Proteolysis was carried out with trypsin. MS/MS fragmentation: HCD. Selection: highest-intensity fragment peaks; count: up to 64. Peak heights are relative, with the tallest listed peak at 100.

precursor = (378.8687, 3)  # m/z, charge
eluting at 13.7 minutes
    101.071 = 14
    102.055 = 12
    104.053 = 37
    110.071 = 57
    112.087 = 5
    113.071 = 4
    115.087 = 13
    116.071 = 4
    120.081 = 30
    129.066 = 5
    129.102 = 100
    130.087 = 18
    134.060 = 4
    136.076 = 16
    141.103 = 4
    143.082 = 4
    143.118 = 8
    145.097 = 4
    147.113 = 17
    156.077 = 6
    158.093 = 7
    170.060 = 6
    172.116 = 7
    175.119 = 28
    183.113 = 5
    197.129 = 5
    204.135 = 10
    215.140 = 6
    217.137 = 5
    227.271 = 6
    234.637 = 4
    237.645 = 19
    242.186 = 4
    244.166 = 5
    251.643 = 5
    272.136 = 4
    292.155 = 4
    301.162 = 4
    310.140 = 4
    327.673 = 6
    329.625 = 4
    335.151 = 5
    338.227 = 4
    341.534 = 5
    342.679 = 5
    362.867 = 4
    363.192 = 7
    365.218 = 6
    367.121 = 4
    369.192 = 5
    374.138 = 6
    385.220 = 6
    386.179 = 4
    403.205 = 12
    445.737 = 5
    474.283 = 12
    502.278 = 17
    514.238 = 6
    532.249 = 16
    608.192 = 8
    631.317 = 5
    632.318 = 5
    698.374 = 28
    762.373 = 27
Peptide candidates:
#1 MLKPEM(ox)IEK	very strong, 98%
Chemical formula: C49H87N11O15S2
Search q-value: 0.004
Precursor neutral mass: 1133.584 Da
Matched peaks: 129.102 = y1-H2O, 104.053 = immonium M, 698.374 = y6-CH4SO, 762.373 = y6, 130.087 = y1-NH3, 147.113 = y1, 502.278 = y8^2, 102.055 = immonium E, 217.137 = a2, 445.737 = y7^2